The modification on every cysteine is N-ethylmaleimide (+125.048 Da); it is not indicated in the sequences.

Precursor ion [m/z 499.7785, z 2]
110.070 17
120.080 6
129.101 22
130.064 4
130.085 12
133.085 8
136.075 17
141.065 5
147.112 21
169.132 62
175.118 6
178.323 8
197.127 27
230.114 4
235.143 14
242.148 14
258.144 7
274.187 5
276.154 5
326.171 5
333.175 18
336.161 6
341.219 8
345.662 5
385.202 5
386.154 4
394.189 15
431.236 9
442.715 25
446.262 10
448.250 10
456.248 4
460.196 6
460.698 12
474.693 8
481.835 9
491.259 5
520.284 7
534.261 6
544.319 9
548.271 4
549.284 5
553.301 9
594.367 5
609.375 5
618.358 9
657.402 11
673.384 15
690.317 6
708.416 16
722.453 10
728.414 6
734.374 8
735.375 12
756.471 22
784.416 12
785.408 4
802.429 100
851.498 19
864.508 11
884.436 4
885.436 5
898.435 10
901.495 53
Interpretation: PVENLIGEK [confident, 99%]
Modified residues: none
Chemical formula: C44H75N11O15
Precursor mass error: -2.0 ppm
Explained intensity: 49%
Backbone bonds with an ion: 7 of 8
Neutral mass: 997.542 Da
Specificity: one end was not made by the enzyme
Marked peaks: 802.429: y7+, 169.132: a2+, 901.495: y8+, 197.127: b2+, 129.101: y1-H2O+, 147.112: y1+, 333.175: y3+, 673.384: y6+, 784.416: y7-H2O+, 130.085: y1-NH3+, 446.262: y4+, 553.301: b5+, 341.219: internal NLI, 258.144: y2-H2O+, 276.154: y2+, 326.171: b3+, 491.259: p-NH3++, 785.408: y7-NH3+

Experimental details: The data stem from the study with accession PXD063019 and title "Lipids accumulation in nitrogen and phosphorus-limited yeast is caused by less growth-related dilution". Organisms in this study: Yarrowia lipolytica and Rhodotorula toruloides. Conditions of this sample: strain: IFO0880; material: cells; method: label-free data-dependent acquisition, Orbitrap Fusion Lumos. Peptides were generated by digestion with trypsin. Method used for fragmentation: HCD.